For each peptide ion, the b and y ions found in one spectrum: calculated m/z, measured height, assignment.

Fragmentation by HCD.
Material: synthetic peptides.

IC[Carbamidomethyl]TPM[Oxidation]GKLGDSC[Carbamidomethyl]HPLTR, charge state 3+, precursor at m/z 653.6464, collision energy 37
1340.6740 ... 140 = y12
1283.6525 ... 50 = y11
1155.5575 ... 430 = y10
1042.4735 ... 549 = y9
985.4520 ... 100 = y8
870.4250 ... 400 = y7
843.4085 ... 60 = y15(2+)
792.8847 ... 170 = y14(2+)
783.3930 ... 100 = y6
744.3583 ... 70 = y13(2+)
670.8406 ... 160 = y12(2+)
642.3299 ... 50 = y11(2+)
623.3624 ... 200 = y5
578.2824 ... 160 = y10(2+)
521.7404 ... 90 = y9(2+)
486.3035 ... 999 = y4
435.7162 ... 70 = y7(2+)
389.2507 ... 50 = y3
375.1697 ... 50 = b3
312.1848 ... 110 = y5(2+)
276.1666 ... 60 = y2
274.1220 ... 260 = b2
175.1190 ... 250 = y1

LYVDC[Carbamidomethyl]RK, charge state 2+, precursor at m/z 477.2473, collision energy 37
840.4033 ... 320 = y6
677.3399 ... 619 = y5
578.2715 ... 400 = y4
463.2446 ... 999 = y3
420.7053 ... 130 = y6(2+)
339.1736 ... 80 = y5(2+)
277.1547 ... 170 = b2
147.1128 ... 609 = y1

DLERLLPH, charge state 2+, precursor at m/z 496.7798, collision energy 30
837.4828 ... 60 = b7
764.4413 ... 60 = y6
740.4301 ... 999 = b6
635.3987 ... 20 = y5
627.3461 ... 250 = b5
514.2620 ... 80 = b4
439.2664 ... 130 = y7(2+)
419.2451 ... 60 = b7(2+)
382.7243 ... 20 = y6(2+)
370.7187 ... 60 = b6(2+)
366.2136 ... 30 = y3
318.2030 ... 30 = y5(2+)
314.1767 ... 50 = b5(2+)
253.1295 ... 699 = y2
229.1183 ... 30 = b2
156.0768 ... 250 = y1

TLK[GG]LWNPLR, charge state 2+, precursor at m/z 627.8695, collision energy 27
1040.6000 ... 529 = y7
870.4832 ... 130 = b6
798.4621 ... 999 = y6
756.4403 ... 160 = b5
685.3780 ... 799 = y5
577.3456 ... 140 = y8(2+)
570.3610 ... 180 = b4
520.8036 ... 849 = y7(2+)
499.2987 ... 380 = y4
457.2769 ... 480 = b3
385.2558 ... 450 = y3
215.1390 ... 170 = b2
175.1190 ... 180 = y1

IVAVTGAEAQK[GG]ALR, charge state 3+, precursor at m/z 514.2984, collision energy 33
1158.6226 ... 679 = y10
1057.5748 ... 829 = y9
1000.5534 ... 310 = y8
929.5163 ... 809 = y7
800.4737 ... 999 = y6
729.4366 ... 589 = y5
714.4019 ... 80 = y13(2+)
664.8677 ... 170 = y12(2+)
629.3491 ... 150 = y11(2+)
601.3780 ... 410 = y4
579.8149 ... 849 = y10(2+)
529.2911 ... 230 = y9(2+)
500.7803 ... 110 = y8(2+)
465.2618 ... 140 = y7(2+)
400.7405 ... 130 = y6(2+)
359.2401 ... 310 = y3
288.2030 ... 170 = y2
284.1969 ... 320 = b3
213.1598 ... 779 = b2
175.1190 ... 350 = y1

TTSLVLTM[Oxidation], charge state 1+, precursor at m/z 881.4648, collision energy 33
716.4189 ... 30 = b7
615.3712 ... 81 = b6
502.2871 ... 363 = b5
479.2534 ... 121 = y4
403.2187 ... 616 = b4
380.1850 ... 474 = y3
290.1347 ... 222 = b3
267.1009 ... 999 = y2
203.1026 ... 182 = b2
166.0532 ... 686 = y1

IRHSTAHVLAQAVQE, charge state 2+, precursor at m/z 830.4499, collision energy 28
1384.7808 ... 100 = b13
1214.6753 ... 100 = b11
1086.6167 ... 110 = b10
1015.5796 ... 130 = b9
902.4955 ... 260 = b8
756.9233 ... 310 = b14(2+)
692.8940 ... 579 = b13(2+)
643.3598 ... 999 = b12(2+)
607.8412 ... 420 = b11(2+)
543.8120 ... 150 = b10(2+)
508.2934 ... 100 = b9(2+)
451.7514 ... 130 = b8(2+)
402.2172 ... 70 = b7(2+)
375.1874 ... 70 = y3
276.1190 ... 180 = y2

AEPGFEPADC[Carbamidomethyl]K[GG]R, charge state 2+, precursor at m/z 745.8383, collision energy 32
1290.5896 ... 100 = y10
1193.5367 ... 120 = y9
1136.5153 ... 70 = y8
989.4469 ... 200 = y7
860.4043 ... 999 = y6
763.3516 ... 60 = y5
692.3145 ... 50 = y4
645.7984 ... 559 = y10(2+)
631.2722 ... 20 = b6
597.2720 ... 20 = y9(2+)
577.2875 ... 120 = y3
568.7613 ... 10 = y8(2+)
502.2296 ... 20 = b5
430.7058 ... 110 = y6(2+)
417.2568 ... 10 = y2
201.0870 ... 40 = b2
175.1190 ... 20 = y1

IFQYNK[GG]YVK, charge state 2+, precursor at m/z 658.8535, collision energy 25
1203.6157 ... 190 = y8
1170.5942 ... 120 = b8
1071.5258 ... 40 = b7
1056.5472 ... 999 = y7
928.4887 ... 859 = y6
908.4625 ... 40 = b6
765.4254 ... 280 = y5
666.3246 ... 30 = b5
651.3824 ... 90 = y4
602.3115 ... 809 = y8(2+)
552.2817 ... 40 = b4
528.7773 ... 340 = y7(2+)
409.2445 ... 100 = y3
389.2183 ... 280 = b3
261.1598 ... 410 = b2
246.1812 ... 60 = y2
147.1128 ... 210 = y1

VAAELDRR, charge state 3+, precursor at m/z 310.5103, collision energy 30
688.3737 ... 20 = y5
559.3311 ... 30 = y4
446.2470 ... 30 = y3
415.7276 ... 999 = y7(2+)
380.2090 ... 569 = y6(2+)
344.6905 ... 120 = y5(2+)
331.2201 ... 200 = y2
280.1692 ... 240 = y4(2+)
223.6271 ... 40 = y3(2+)
175.1190 ... 420 = y1
171.1128 ... 80 = b2
166.1137 ... 819 = y2(2+)

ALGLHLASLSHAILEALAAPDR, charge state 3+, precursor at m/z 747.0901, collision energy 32
1363.7328 ... 40 = y13
1276.7008 ... 40 = y12
1139.6418 ... 200 = y11
1068.6047 ... 280 = y10
1028.0709 ... 30 = y20(2+)
963.5622 ... 220 = b10
955.5208 ... 539 = y9
943.0181 ... 120 = y18(2+)
891.5173 ... 40 = b18(2+)
876.5302 ... 50 = b9
874.4887 ... 90 = y17(2+)
855.9987 ... 30 = b17(2+)
842.4366 ... 450 = y8
817.9467 ... 40 = y16(2+)
799.4567 ... 150 = b16(2+)
782.4281 ... 20 = y15(2+)
763.9381 ... 160 = b15(2+)
763.4461 ... 30 = b8
713.3940 ... 350 = y7
699.4168 ... 140 = b14(2+)
682.3701 ... 20 = y13(2+)
676.4141 ... 70 = b7
642.8748 ... 350 = b13(2+)
642.3569 ... 240 = y6
638.8541 ... 40 = y12(2+)
605.3770 ... 110 = b6
586.3328 ... 999 = b12(2+)
550.8142 ... 509 = b11(2+)
529.2729 ... 330 = y5
492.2929 ... 140 = b5
458.2358 ... 210 = y4
387.1987 ... 100 = y3
242.1499 ... 150 = b3
185.1284 ... 120 = b2
175.1190 ... 330 = y1

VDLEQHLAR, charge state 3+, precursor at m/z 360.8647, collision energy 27
753.4002 ... 669 = y6
624.3576 ... 699 = y5
496.2990 ... 749 = y4
491.2592 ... 999 = y8(2+)
433.7458 ... 609 = y7(2+)
377.2037 ... 230 = y6(2+)
359.2401 ... 450 = y3
312.6824 ... 130 = y5(2+)
248.6532 ... 170 = y4(2+)
246.1561 ... 480 = y2
215.1026 ... 190 = b2
175.1190 ... 300 = y1

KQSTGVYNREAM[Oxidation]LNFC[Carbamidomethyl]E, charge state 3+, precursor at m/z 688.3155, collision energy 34
878.4366 ... 119 = b8
804.8936 ... 500 = b14(2+)
781.3423 ... 36 = y12(2+)
764.3937 ... 83 = b7
747.8721 ... 214 = b13(2+)
691.3301 ... 583 = b12(2+)
617.8124 ... 321 = b11(2+)
601.3304 ... 131 = b6
582.2938 ... 95 = b10(2+)
517.7725 ... 48 = b9(2+)
502.2620 ... 71 = b5
455.1595 ... 83 = y3
445.2405 ... 36 = b4
344.1928 ... 48 = b3
308.0911 ... 999 = y2
257.1608 ... 119 = b2
148.0604 ... 738 = y1